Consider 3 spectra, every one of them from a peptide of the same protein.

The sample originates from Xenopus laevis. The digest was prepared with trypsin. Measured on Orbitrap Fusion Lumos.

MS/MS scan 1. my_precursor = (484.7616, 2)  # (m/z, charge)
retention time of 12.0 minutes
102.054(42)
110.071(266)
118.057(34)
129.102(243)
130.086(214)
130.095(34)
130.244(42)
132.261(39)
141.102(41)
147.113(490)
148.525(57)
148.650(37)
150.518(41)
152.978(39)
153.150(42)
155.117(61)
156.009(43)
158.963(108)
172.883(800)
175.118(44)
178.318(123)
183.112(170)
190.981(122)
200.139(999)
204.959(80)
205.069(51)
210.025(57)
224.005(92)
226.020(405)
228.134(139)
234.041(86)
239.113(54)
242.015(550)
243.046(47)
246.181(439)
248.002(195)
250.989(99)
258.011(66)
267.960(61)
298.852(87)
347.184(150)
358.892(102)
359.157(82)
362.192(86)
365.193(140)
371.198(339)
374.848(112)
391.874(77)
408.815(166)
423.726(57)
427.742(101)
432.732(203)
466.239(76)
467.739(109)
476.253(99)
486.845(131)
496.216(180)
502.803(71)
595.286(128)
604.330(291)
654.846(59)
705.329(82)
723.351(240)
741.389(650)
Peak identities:
Imm-E	102.054
Imm-H	110.071
y1-H2O	129.102
y1-NH3	130.086
y1	147.113
a2	200.139
b2	228.134
int. HT	239.113
y2	246.181
b3-H2O	347.184
int. TQE	359.157
y6-H2O²⁺	362.192
b3	365.193
y6²⁺	371.198
y7²⁺	427.742
b4	466.239
precursor-NH3²⁺	476.253
int. HTQE	496.216
y5	604.330
b6-H2O	705.329
y6	741.389
Likeliest peptide: NIHTQEVK [0.99]

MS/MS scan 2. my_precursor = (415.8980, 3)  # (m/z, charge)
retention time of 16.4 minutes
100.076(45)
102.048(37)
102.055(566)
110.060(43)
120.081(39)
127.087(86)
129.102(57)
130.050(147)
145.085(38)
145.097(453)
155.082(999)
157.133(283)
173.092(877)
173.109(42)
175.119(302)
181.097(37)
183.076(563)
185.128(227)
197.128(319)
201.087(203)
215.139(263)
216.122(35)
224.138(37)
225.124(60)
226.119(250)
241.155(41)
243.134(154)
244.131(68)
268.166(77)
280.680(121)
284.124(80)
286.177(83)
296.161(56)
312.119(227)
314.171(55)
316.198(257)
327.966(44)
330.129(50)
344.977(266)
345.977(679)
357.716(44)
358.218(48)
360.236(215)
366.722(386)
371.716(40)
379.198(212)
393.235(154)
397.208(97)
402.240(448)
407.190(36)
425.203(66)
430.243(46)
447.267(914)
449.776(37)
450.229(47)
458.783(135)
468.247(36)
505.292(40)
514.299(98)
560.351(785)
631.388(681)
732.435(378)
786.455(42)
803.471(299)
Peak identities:
a1	102.055
int. LA-CO	157.133
a2	173.092
y1	175.119
b2-H2O	183.076
int. LA	185.128
b2	201.087
int. EL-CO	215.139
y4²⁺	224.138
int. EL-H2O	225.124
int. ATA-H2O	226.119
int. EL	243.134
int. ATA	244.131
int. LAT-H2O	268.166
y5²⁺	280.680
int. LAT	286.177
int. AEL-H2O	296.161
b3-H2O	312.119
int. AEL	314.171
y6²⁺	316.198
b3	330.129
y7-H2O²⁺	357.716
y3	360.236
y7²⁺	366.722
y8-H2O²⁺	393.235
y8²⁺	402.240
b4-H2O	425.203
y4-NH3	430.243
y4	447.267
y9-H2O²⁺	449.776
y9²⁺	458.783
y10-H2O²⁺	514.299
y5	560.351
y6	631.388
y7	732.435
y8	803.471
Likeliest peptide: EAELATALSGKR [0.99]

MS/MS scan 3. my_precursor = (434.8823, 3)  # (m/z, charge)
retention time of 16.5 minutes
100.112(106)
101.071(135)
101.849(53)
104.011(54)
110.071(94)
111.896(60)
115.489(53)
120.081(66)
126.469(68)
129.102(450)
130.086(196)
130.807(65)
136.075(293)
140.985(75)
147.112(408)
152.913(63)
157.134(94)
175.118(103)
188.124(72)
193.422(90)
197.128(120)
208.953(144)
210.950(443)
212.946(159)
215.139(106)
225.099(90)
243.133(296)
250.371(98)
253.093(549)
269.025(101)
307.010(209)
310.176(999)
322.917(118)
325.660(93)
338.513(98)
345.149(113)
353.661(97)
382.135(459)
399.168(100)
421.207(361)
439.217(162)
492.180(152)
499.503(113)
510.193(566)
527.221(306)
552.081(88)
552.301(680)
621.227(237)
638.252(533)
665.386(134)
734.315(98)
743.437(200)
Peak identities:
Imm-Q	101.071
Imm-H	110.071
y1-H2O	129.102
y1-NH3	130.086
Imm-Y	136.075
y1	147.112
int. LE-CO	215.139
a2	225.099
int. LE	243.133
b2	253.093
y2	310.176
b3	382.135
y3-H2O	421.207
y3	439.217
b4-H2O	492.180
b4	510.193
y4	552.301
b5-NH3	621.227
b5	638.252
y5	665.386
b6-NH3	734.315
Likeliest peptide: DHEQQILEYK [0.99]

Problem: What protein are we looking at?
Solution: Lamin-B3 (lmnb3.L, P10999).

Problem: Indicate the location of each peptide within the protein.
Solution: EAELATALSGKR (144-155), NIHTQEVK (208-215), DHEQQILEYK (250-259).

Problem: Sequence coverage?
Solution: 30 of 583 residues, which is 5%.